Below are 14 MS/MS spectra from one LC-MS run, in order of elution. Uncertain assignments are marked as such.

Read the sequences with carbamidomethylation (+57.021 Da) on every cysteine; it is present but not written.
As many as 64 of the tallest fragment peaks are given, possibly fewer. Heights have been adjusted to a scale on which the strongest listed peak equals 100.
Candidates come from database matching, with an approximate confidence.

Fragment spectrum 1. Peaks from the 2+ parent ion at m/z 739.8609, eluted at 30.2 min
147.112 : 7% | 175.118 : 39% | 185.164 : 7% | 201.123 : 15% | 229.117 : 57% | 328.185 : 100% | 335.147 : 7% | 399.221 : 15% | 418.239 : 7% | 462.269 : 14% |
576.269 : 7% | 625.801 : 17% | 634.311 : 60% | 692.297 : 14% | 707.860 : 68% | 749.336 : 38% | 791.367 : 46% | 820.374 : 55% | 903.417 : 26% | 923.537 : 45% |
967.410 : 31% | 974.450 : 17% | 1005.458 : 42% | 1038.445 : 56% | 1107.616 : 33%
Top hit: LDVLAM[+15.9949]AN[+0.9840]TDRDK (0.99)
Peak assignments:
147.112 : 7% (y1) | 175.118 : 39% (none) | 185.164 : 7% (none) | 201.123 : 15% (a2) | 229.117 : 57% (b2) | 328.185 : 100% (b3) | 335.147 : 7% (none) | 399.221 : 15% (int. DVLA) | 418.239 : 7% (y3) | 462.269 : 14% (none) |
576.269 : 7% (y10++) | 625.801 : 17% (y11++) | 634.311 : 60% (y5) | 692.297 : 14% (none) | 707.860 : 68% (p-CH4SO++) | 749.336 : 38% (y6) | 791.367 : 46% (none) | 820.374 : 55% (y7) | 903.417 : 26% (y8-CH4SO) | 923.537 : 45% (none) |
967.410 : 31% (y8) | 974.450 : 17% (y9-CH4SO) | 1005.458 : 42% (none) | 1038.445 : 56% (y9) | 1107.616 : 33% (none)

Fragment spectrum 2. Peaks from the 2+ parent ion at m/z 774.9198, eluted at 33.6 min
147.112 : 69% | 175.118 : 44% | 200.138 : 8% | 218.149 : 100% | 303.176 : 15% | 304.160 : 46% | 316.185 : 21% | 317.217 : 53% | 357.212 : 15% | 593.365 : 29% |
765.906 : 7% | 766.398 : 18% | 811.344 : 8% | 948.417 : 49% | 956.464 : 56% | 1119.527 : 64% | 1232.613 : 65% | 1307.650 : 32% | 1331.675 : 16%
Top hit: KLN[+0.9840]QEQVDYIVAK (0.95)
Peak assignments:
147.112 : 69% (y1) | 175.118 : 44% (none) | 200.138 : 8% (y2-H2O) | 218.149 : 100% (y2) | 303.176 : 15% (none) | 304.160 : 46% (none) | 316.185 : 21% (none) | 317.217 : 53% (y3) | 357.212 : 15% (b3) | 593.365 : 29% (y5) |
765.906 : 7% (p-H2O++) | 766.398 : 18% (p-NH3++) | 811.344 : 8% (none) | 948.417 : 49% (none) | 956.464 : 56% (b8) | 1119.527 : 64% (b9) | 1232.613 : 65% (b10) | 1307.650 : 32% (y11) | 1331.675 : 16% (b11)

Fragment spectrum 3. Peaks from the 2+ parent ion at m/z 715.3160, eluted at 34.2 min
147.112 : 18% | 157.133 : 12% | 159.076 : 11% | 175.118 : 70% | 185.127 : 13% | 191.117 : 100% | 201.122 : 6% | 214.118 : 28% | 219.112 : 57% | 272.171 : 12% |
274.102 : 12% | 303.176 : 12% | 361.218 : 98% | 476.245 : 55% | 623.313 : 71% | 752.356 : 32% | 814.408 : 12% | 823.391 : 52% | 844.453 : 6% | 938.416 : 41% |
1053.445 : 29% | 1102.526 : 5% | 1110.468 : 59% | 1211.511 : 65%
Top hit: AFTGDDAEFN[+0.9840]SVR (0.99)
Peak assignments:
147.112 : 18% (none) | 157.133 : 12% (none) | 159.076 : 11% (int. TG) | 175.118 : 70% (y1) | 185.127 : 13% (none) | 191.117 : 100% (a2) | 201.122 : 6% (none) | 214.118 : 28% (none) | 219.112 : 57% (b2) | 272.171 : 12% (none) |
274.102 : 12% (int. TGD) | 303.176 : 12% (none) | 361.218 : 98% (y3) | 476.245 : 55% (y4) | 623.313 : 71% (y5) | 752.356 : 32% (y6) | 814.408 : 12% (none) | 823.391 : 52% (y7) | 844.453 : 6% (none) | 938.416 : 41% (y8) |
1053.445 : 29% (y9) | 1102.526 : 5% (none) | 1110.468 : 59% (y10) | 1211.511 : 65% (y11)

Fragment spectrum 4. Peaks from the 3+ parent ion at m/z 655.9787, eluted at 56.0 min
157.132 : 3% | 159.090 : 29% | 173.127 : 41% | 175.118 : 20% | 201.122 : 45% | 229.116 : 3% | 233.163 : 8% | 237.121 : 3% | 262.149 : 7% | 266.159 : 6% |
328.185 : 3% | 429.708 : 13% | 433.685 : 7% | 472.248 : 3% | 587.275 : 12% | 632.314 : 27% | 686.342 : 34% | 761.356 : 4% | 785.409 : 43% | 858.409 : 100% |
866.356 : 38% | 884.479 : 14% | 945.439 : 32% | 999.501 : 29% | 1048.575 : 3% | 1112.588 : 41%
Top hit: HKPFFSNYSPQ[+0.9840]FYFR (0.99)
Peak assignments:
157.132 : 3% (none) | 159.090 : 29% (none) | 173.127 : 41% (none) | 175.118 : 20% (y1) | 201.122 : 45% (none) | 229.116 : 3% (none) | 233.163 : 8% (none) | 237.121 : 3% (none) | 262.149 : 7% (none) | 266.159 : 6% (b2) |
328.185 : 3% (none) | 429.708 : 13% (y6++) | 433.685 : 7% (none) | 472.248 : 3% (none) | 587.275 : 12% (none) | 632.314 : 27% (y4) | 686.342 : 34% (none) | 761.356 : 4% (y5) | 785.409 : 43% (none) | 858.409 : 100% (none) |
866.356 : 38% (none) | 884.479 : 14% (none) | 945.439 : 32% (y7) | 999.501 : 29% (none) | 1048.575 : 3% (none) | 1112.588 : 41% (none)

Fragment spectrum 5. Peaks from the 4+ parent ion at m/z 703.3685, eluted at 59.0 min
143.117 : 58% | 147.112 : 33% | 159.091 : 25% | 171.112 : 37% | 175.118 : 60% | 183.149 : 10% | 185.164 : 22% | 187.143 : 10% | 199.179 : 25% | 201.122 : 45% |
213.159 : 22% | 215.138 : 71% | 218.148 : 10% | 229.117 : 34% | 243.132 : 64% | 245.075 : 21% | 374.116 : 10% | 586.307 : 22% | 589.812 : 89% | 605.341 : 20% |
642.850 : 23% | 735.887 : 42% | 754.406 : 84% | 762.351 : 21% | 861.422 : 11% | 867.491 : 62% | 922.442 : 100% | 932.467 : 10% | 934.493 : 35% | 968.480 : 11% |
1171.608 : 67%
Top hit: VAGKPATELVDEEWLSSYYRPTVAK via the M+1 peak (0.90)
Peak assignments:
143.117 : 58% (a2) | 147.112 : 33% (y1) | 159.091 : 25% (immonium W) | 171.112 : 37% (b2) | 175.118 : 60% (none) | 183.149 : 10% (none) | 185.164 : 22% (int. LV-CO) | 187.143 : 10% (none) | 199.179 : 25% (none) | 201.122 : 45% (y2-NH3) |
213.159 : 22% (int. LV) | 215.138 : 71% (int. EL-CO) | 218.148 : 10% (y2) | 229.117 : 34% (none) | 243.132 : 64% (int. EL) | 245.075 : 21% (int. DE) | 374.116 : 10% (int. DEE) | 586.307 : 22% (y10++) | 589.812 : 89% (none) | 605.341 : 20% (none) |
642.850 : 23% (y11++) | 735.887 : 42% (y12++) | 754.406 : 84% (b8) | 762.351 : 21% (none) | 861.422 : 11% (none) | 867.491 : 62% (b9) | 922.442 : 100% (y15++) | 932.467 : 10% (none) | 934.493 : 35% (none) | 968.480 : 11% (none) |
1171.608 : 67% (y10)

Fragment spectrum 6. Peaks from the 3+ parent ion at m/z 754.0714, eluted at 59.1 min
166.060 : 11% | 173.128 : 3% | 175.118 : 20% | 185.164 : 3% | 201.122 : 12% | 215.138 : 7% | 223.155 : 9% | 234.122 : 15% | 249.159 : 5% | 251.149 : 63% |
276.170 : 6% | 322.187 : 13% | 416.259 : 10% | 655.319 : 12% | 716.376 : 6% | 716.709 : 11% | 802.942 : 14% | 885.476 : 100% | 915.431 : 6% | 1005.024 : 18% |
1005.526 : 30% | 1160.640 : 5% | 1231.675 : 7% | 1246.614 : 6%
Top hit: LHAEGFPYIAFKPGTVDQIR via the M+1 peak (0.99)
Peak assignments:
166.060 : 11% (none) | 173.128 : 3% (int. TV-CO) | 175.118 : 20% (y1) | 185.164 : 3% (none) | 201.122 : 12% (int. TV) | 215.138 : 7% (none) | 223.155 : 9% (a2) | 234.122 : 15% (none) | 249.159 : 5% (none) | 251.149 : 63% (b2) |
276.170 : 6% (int. FK) | 322.187 : 13% (b3) | 416.259 : 10% (y3) | 655.319 : 12% (b6) | 716.376 : 6% (none) | 716.709 : 11% (none) | 802.942 : 14% (y14++) | 885.476 : 100% (y8) | 915.431 : 6% (b8) | 1005.024 : 18% (y18++) |
1005.526 : 30% (y18++ M+1) | 1160.640 : 5% (y10) | 1231.675 : 7% (y11) | 1246.614 : 6% (b11)

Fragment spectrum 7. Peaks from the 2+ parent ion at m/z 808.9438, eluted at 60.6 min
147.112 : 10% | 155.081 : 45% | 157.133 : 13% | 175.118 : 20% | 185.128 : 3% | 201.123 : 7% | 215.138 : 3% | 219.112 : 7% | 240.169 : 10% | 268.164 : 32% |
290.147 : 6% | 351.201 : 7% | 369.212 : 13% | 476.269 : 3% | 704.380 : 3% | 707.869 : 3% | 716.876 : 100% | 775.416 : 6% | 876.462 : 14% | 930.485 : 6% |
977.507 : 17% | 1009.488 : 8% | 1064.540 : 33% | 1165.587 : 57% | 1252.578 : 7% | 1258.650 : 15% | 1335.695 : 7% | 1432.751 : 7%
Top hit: AIPGITSTTALN[+0.9840]DLTK (0.95)
Peak assignments:
147.112 : 10% (y1) | 155.081 : 45% (int. PG) | 157.133 : 13% (a2) | 175.118 : 20% (none) | 185.128 : 3% (b2) | 201.123 : 7% (none) | 215.138 : 3% (int. IT) | 219.112 : 7% (none) | 240.169 : 10% (none) | 268.164 : 32% (int. IPG) |
290.147 : 6% (none) | 351.201 : 7% (none) | 369.212 : 13% (int. PGIT) | 476.269 : 3% (y4) | 704.380 : 3% (y6) | 707.869 : 3% (y14-H2O++) | 716.876 : 100% (y14++) | 775.416 : 6% (y7) | 876.462 : 14% (y8) | 930.485 : 6% (none) |
977.507 : 17% (y9) | 1009.488 : 8% (none) | 1064.540 : 33% (y10) | 1165.587 : 57% (y11) | 1252.578 : 7% (none) | 1258.650 : 15% (none) | 1335.695 : 7% (y13) | 1432.751 : 7% (y14)

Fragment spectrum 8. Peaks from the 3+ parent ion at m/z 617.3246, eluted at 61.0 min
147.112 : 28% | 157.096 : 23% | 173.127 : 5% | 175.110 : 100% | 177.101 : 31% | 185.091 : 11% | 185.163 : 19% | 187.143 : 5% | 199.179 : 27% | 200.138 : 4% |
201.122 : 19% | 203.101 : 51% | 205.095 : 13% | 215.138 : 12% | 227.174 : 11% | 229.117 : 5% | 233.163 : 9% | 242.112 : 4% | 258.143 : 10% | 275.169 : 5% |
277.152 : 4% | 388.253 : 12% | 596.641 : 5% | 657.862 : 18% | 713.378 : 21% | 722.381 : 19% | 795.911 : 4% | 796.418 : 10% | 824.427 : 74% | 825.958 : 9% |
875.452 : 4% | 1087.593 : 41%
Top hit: TTGFENIDELN[+0.9840]KVLQK (0.85)
Peak assignments:
147.112 : 28% (y1) | 157.096 : 23% (none) | 173.127 : 5% (none) | 175.110 : 100% (none) | 177.101 : 31% (int. GF-CO) | 185.091 : 11% (b2-H2O) | 185.163 : 19% (none) | 187.143 : 5% (none) | 199.179 : 27% (none) | 200.138 : 4% (none) |
201.122 : 19% (int. ID-CO) | 203.101 : 51% (b2) | 205.095 : 13% (int. GF) | 215.138 : 12% (none) | 227.174 : 11% (none) | 229.117 : 5% (int. ID) | 233.163 : 9% (none) | 242.112 : 4% (b3-H2O) | 258.143 : 10% (y2-NH3) | 275.169 : 5% (y2) |
277.152 : 4% (none) | 388.253 : 12% (y3) | 596.641 : 5% (none) | 657.862 : 18% (y11++) | 713.378 : 21% (y12-H2O++) | 722.381 : 19% (y12++) | 795.911 : 4% (y13++) | 796.418 : 10% (none) | 824.427 : 74% (y14++) | 825.958 : 9% (none) |
875.452 : 4% (none) | 1087.593 : 41% (y9)

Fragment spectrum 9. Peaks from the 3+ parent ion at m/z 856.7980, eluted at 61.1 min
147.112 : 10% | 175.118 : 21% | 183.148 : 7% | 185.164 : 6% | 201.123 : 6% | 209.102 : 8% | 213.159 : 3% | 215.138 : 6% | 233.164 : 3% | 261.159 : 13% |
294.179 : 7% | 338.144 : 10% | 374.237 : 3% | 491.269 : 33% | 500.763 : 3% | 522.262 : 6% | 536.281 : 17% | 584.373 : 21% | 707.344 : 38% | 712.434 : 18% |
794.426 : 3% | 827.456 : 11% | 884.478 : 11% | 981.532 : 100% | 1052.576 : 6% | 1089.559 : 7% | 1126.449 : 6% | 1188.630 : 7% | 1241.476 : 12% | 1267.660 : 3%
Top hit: AHELAGQPITAVLTNAPGN[+0.9840]GAPIGGIK (0.99)
Peak assignments:
147.112 : 10% (y1) | 175.118 : 21% (none) | 183.148 : 7% (none) | 185.164 : 6% (int. VL-CO) | 201.123 : 6% (none) | 209.102 : 8% (b2) | 213.159 : 3% (int. VL) | 215.138 : 6% (int. IT) | 233.164 : 3% (none) | 261.159 : 13% (none) |
294.179 : 7% (none) | 338.144 : 10% (b3) | 374.237 : 3% (y4) | 491.269 : 33% (y11++) | 500.763 : 3% (b10-H2O++) | 522.262 : 6% (b5) | 536.281 : 17% (b11-H2O++) | 584.373 : 21% (y6) | 707.344 : 38% (b7) | 712.434 : 18% (y8) |
794.426 : 3% (b16++) | 827.456 : 11% (y9) | 884.478 : 11% (y10) | 981.532 : 100% (y11) | 1052.576 : 6% (y12) | 1089.559 : 7% (b11) | 1126.449 : 6% (none) | 1188.630 : 7% (b12) | 1241.476 : 12% (none) | 1267.660 : 3% (y14)

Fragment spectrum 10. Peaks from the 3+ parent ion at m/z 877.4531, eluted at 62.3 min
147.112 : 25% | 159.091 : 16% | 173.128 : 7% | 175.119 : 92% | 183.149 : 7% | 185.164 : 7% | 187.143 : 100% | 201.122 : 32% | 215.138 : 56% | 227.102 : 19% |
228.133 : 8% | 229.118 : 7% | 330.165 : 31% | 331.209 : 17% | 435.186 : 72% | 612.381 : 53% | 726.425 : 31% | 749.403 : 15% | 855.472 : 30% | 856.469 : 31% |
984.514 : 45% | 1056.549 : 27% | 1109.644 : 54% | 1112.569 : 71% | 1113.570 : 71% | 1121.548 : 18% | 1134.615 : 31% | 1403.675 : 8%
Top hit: TLDAGADKPLSFADLGAEENPALGVR via the M+3 peak (0.90)
Peak assignments:
147.112 : 25% (none) | 159.091 : 16% (none) | 173.128 : 7% (int. LS-CO) | 175.119 : 92% (y1) | 183.149 : 7% (none) | 185.164 : 7% (none) | 187.143 : 100% (a2) | 201.122 : 32% (int. LS) | 215.138 : 56% (b2) | 227.102 : 19% (none) |
228.133 : 8% (none) | 229.118 : 7% (int. LD) | 330.165 : 31% (b3) | 331.209 : 17% (y3) | 435.186 : 72% (none) | 612.381 : 53% (y6) | 726.425 : 31% (y7) | 749.403 : 15% (none) | 855.472 : 30% (y8) | 856.469 : 31% (y8 M+1) |
984.514 : 45% (y9) | 1056.549 : 27% (none) | 1109.644 : 54% (none) | 1112.569 : 71% (y11) | 1113.570 : 71% (y11 M+1) | 1121.548 : 18% (none) | 1134.615 : 31% (none) | 1403.675 : 8% (none)

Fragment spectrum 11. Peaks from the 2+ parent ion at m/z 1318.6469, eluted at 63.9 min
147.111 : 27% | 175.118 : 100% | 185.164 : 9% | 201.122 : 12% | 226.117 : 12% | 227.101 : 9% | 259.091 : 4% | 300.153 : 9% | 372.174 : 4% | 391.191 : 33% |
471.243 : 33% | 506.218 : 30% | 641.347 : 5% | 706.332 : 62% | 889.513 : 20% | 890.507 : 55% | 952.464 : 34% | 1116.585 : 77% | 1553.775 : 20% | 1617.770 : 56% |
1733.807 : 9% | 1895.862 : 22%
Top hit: VIEEIGVYDPM[+15.9949]QEPSLISIDSER via the M+1 peak (0.60) / VIEEIGVYDP[+15.9949]MQEPSLISIDSER via the M+1 peak (0.30)
Peak assignments, assuming the first:
147.111 : 27% (none) | 175.118 : 100% (y1) | 185.164 : 9% (a2) | 201.122 : 12% (int. SL) | 226.117 : 12% (none) | 227.101 : 9% (int. EP) | 259.091 : 4% (int. EE) | 300.153 : 9% (int. EIG) | 372.174 : 4% (int. IEE) | 391.191 : 33% (y3) |
471.243 : 33% (b4) | 506.218 : 30% (y4) | 641.347 : 5% (b6) | 706.332 : 62% (y6) | 889.513 : 20% (none) | 890.507 : 55% (none) | 952.464 : 34% (none) | 1116.585 : 77% (y10) | 1553.775 : 20% (y14-CH4SO) | 1617.770 : 56% (y14) |
1733.807 : 9% (none) | 1895.862 : 22% (y16)

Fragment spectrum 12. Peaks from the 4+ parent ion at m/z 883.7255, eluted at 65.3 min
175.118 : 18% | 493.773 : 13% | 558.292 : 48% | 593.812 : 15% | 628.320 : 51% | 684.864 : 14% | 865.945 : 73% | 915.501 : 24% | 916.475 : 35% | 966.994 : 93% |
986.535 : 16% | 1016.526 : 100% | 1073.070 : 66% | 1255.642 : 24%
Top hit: AAVRPSYGLAEASLLVTTPQTPNRPLINYFDR via the M+1 peak (0.90)
Peak assignments:
175.118 : 18% (y1) | 493.773 : 13% (b10++) | 558.292 : 48% (b11++) | 593.812 : 15% (b12++) | 628.320 : 51% (b13-H2O++) | 684.864 : 14% (b14-H2O++) | 865.945 : 73% (y14++) | 915.501 : 24% (b9) | 916.475 : 35% (y15++) | 966.994 : 93% (y16++) |
986.535 : 16% (b10) | 1016.526 : 100% (y17++) | 1073.070 : 66% (y18++) | 1255.642 : 24% (b13-H2O)

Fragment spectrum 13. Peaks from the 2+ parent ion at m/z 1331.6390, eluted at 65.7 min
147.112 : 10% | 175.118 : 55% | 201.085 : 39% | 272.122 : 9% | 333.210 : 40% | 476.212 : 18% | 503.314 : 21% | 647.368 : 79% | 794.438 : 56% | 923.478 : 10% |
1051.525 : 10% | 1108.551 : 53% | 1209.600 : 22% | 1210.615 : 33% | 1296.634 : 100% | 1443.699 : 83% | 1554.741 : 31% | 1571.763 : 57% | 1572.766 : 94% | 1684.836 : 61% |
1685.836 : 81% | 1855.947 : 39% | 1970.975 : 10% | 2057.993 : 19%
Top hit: GFAEAESDGIIQFSTGGAEFGSGLSVK via the M+1 peak (0.80)
Peak assignments:
147.112 : 10% (y1) | 175.118 : 55% (none) | 201.085 : 39% (int. AE) | 272.122 : 9% (int. AEA) | 333.210 : 40% (y3) | 476.212 : 18% (b5) | 503.314 : 21% (y5) | 647.368 : 79% (y7) | 794.438 : 56% (y8) | 923.478 : 10% (y9) |
1051.525 : 10% (y11) | 1108.551 : 53% (y12) | 1209.600 : 22% (y13) | 1210.615 : 33% (none) | 1296.634 : 100% (y14) | 1443.699 : 83% (y15) | 1554.741 : 31% (y16-NH3) | 1571.763 : 57% (y16) | 1572.766 : 94% (y16 M+1) | 1684.836 : 61% (y17) |
1685.836 : 81% (y17 M+1) | 1855.947 : 39% (none) | 1970.975 : 10% (none) | 2057.993 : 19% (none)

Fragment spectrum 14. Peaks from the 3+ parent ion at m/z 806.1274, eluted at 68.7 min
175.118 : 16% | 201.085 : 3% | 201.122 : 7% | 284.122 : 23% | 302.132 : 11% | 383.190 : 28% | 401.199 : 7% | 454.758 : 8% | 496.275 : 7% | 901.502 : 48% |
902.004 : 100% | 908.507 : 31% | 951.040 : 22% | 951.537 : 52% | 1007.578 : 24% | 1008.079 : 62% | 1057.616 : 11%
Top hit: EATVIVPADRLDLLPALIMAHR via the M+2 peak (0.90)
Peak assignments:
175.118 : 16% (y1) | 201.085 : 3% (b2) | 201.122 : 7% (int. TV) | 284.122 : 23% (b3-H2O) | 302.132 : 11% (b3) | 383.190 : 28% (b4-H2O) | 401.199 : 7% (b4) | 454.758 : 8% (y8++) | 496.275 : 7% (b5-H2O) | 901.502 : 48% (y16++) |
902.004 : 100% (y16++ M+1) | 908.507 : 31% (y8) | 951.040 : 22% (none) | 951.537 : 52% (none) | 1007.578 : 24% (y18++) | 1008.079 : 62% (y18++ M+1) | 1057.616 : 11% (none)

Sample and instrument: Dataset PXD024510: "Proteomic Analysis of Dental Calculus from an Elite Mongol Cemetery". Shotgun palaeoproteomics of ancient human dental calculus from Mongol-era elite individuals in permafrost burials was used to detect dietary proteins, especially milk proteins from yak, horse, cattle and sheep/goat. Calculus from 11 adult individuals was analysed, one run per individual, with no experimental groups. Dental calculus demineralised and proteins extracted by SP3 modified for calculus, trypsin digestion; nanoLC on C18 HSS T3 column, Q Exactive or Q Exactive HF, data-dependent top-12 HCD. Experimental condition: organism: Homo sapiens; material: dental calculus (archaeological); extract: SP3 protein extraction, trypsin digest. The sample was digested using trypsin.